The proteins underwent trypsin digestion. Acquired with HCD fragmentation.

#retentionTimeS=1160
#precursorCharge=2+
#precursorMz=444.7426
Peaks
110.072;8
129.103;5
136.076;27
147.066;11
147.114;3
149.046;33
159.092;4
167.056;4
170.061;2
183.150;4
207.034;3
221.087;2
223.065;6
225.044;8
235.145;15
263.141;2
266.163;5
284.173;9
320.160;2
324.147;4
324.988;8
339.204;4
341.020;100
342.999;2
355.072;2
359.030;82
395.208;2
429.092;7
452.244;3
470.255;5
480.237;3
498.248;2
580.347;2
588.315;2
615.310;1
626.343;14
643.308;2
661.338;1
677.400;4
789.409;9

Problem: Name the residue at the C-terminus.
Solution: It is lysine (K).

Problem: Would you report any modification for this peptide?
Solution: The answer is no.

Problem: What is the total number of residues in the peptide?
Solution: 7 residues in total.

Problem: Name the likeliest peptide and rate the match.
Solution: VYGVWHK
Certainty: 0.99

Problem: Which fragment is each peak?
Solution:
y1	147.114
y2	284.173
y3	470.255
y5	626.343
y6	789.409
y6++	395.208
b2	263.141
b3	320.160
y1-H2O	129.103
y2-H2O	266.163
y3-H2O	452.244
a2	235.145
int(GVWH)	480.237
imm. H	110.072
imm. Y	136.076
imm. W	159.092

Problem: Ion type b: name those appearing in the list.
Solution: b2 and b3.

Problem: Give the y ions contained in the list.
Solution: y1, y2, y3, y5 and y6.